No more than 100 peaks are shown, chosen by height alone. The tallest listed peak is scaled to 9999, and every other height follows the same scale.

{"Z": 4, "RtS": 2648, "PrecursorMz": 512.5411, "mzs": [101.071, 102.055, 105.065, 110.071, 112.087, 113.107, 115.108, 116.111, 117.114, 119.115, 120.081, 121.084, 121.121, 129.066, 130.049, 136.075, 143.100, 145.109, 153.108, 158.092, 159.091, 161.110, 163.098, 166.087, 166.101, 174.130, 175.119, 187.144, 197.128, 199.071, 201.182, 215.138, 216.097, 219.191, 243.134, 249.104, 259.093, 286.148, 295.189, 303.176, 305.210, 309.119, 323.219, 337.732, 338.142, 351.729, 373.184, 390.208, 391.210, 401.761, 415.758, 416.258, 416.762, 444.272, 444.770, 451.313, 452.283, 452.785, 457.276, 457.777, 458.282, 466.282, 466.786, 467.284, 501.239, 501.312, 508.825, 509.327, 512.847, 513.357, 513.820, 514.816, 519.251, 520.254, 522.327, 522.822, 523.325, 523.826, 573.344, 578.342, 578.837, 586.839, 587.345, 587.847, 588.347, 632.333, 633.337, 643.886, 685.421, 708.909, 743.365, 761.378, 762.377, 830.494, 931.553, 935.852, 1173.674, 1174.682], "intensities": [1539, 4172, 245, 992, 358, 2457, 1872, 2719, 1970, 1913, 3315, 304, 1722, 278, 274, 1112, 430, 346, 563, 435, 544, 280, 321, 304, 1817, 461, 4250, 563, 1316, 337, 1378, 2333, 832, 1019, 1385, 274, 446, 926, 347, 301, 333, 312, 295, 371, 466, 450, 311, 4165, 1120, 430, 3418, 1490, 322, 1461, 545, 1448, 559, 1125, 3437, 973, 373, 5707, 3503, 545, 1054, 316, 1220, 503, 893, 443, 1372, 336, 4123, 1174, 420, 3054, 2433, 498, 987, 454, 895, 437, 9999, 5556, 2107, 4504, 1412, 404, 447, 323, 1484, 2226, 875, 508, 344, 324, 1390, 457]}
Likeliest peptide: (itraq8)-RQIQTLEIELESQR
Confidence: very high
Calculated monoisotopic mass: 2046.1376 Da
Mass error: -1.1 ppm
Matched intensity: 77%
Cleavages seen: 12 of 13
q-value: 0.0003
From protein: Keratin (A0A5A4CYN7)
Species: Ctenopharyngodon idella
Assignments: b7++ = 587.345 | b5++ = 466.282 | b7++ M+1 = 587.847 | y5 = 632.333 | y1 = 175.119 | imm. E = 102.055 | y3 = 390.208 | y4 = 519.251 | b5++ M+1 = 466.786 | b5-H2O++ = 457.276 | b4++ = 415.758 | b6++ = 522.822 | reporter = 116.111 | reporter = 113.107 | b6++ M+1 = 523.325 | internal TL = 215.138 | y6 = 761.378 | b7++ M+2 = 588.347 | reporter = 117.114 | reporter = 119.115 | reporter = 115.108 | reporter = 121.121 | imm. Q = 101.071 | b4++ M+1 = 416.258 | y6-H2O = 743.365 | y5 M+1 = 633.337 | b7 = 1173.674 | internal LE = 243.134 | internal TL-H2O = 197.128 | y4 M+1 = 520.254 | y3 M+1 = 391.210 | y4-H2O = 501.239 | b5-H2O++ M+1 = 457.777 | y2-NH3 = 286.148 | b7-NH3++ = 578.837 | y6 M+1 = 762.377 | internal SQ = 216.097 | internal TL-CO = 187.144 | b5++ M+2 = 467.284 | b6++ M+2 = 523.826 | b7 M+1 = 1174.682 | b7-H2O++ = 578.342 | b3++ = 351.729 | b3-NH3 = 685.421 | y1-NH3 = 158.092 | b8++ = 643.886 | b5-H2O++ M+2 = 458.282 | imm. R-NH3 = 112.087 | b2++ = 295.189 | b5 = 931.553 | intact tag = 305.210 | b4++ M+2 = 416.762 | y3-NH3 = 373.184 | y2 = 303.176

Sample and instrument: The peptides come from proteins digested with trypsin. What were the spectra measured on? Q Exactive.